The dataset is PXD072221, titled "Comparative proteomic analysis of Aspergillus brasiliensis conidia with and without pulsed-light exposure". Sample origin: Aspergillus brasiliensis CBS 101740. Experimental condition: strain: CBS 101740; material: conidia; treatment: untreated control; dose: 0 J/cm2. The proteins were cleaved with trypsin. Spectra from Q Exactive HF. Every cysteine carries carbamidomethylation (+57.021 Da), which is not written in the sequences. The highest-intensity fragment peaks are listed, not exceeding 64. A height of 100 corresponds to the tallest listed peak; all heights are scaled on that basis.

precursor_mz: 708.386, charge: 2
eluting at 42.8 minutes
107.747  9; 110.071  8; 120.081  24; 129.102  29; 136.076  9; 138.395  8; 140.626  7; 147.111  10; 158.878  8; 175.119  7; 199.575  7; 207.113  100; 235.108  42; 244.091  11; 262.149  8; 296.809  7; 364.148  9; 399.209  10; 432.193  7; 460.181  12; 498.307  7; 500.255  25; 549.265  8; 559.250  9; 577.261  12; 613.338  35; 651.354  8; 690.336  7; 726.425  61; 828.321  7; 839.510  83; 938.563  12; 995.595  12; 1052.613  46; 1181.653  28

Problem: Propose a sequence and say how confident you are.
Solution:
* SFEGGVIIITHSR (prob. 99%)

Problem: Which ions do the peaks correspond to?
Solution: [(110.07, "imm. H"), (120.08, "imm. F"), (175.12, "y1"), (207.11, "a2"), (235.11, "b2"), (244.09, "int EGG"), (262.15, "y2"), (364.15, "b3"), (399.21, "y3"), (460.18, "b5-H2O"), (498.31, "y9^2"), (500.26, "y4"), (549.27, "a6"), (559.25, "b6-H2O"), (577.26, "b6"), (613.34, "y5"), (690.34, "b7"), (726.43, "y6"), (839.51, "y7"), (938.56, "y8"), (995.60, "y9"), (1052.61, "y10"), (1181.65, "y11")]

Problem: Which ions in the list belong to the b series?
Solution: b2, b3, b6 and b7.

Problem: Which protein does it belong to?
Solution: ABC transporter domain-containing protein (ASPBRDRAFT_29354, A0A1L9UKX1), residues 964 to 976.

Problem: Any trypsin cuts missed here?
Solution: Missed cleavages: none.